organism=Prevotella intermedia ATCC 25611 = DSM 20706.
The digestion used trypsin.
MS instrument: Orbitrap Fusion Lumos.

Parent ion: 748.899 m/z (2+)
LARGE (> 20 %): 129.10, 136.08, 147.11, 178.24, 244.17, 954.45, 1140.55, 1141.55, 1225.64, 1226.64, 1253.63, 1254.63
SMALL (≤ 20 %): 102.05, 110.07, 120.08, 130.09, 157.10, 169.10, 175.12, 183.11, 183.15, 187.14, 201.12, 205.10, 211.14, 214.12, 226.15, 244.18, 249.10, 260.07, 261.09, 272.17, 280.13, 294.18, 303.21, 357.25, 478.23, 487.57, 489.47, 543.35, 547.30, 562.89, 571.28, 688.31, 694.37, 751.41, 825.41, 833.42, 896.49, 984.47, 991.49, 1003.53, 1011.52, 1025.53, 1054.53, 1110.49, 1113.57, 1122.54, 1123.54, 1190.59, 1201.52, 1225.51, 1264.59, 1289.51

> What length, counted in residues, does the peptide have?
12 residues in total.

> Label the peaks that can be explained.
y2 at 244.17 | a10 isotope at 1226.64 | a10 at 1225.64 | b10 isotope at 1254.63 | b10 at 1253.63 | imm(Y) at 136.08 | y1-H2O at 129.10 | y1 at 147.11 | b7 at 954.45 | b9 at 1140.55 | b9 isotope at 1141.55 | y2-H2O at 226.15 | b9-H2O isotope at 1123.54 | internal-LP-CO at 183.15 | b9-H2O at 1122.54 | imm(F) at 120.08 | b5 at 694.37 | b6 at 825.41 | internal-SL at 201.12 | internal-LP at 211.14 | y1-NH3 at 130.09 | b4 at 547.30 | imm(E) at 102.05 | y3 at 357.25 | y5 at 543.35 | internal-SL-H2O at 183.11 | internal-ME at 261.09

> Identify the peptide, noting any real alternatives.
RYNLFMEVSLPK, probability 99%

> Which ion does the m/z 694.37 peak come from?
The m/z 694.37 peak is b5, meaning the first 5 residues (RYNLF), charge 1+.

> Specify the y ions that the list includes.
y1, y2, y3 and y5.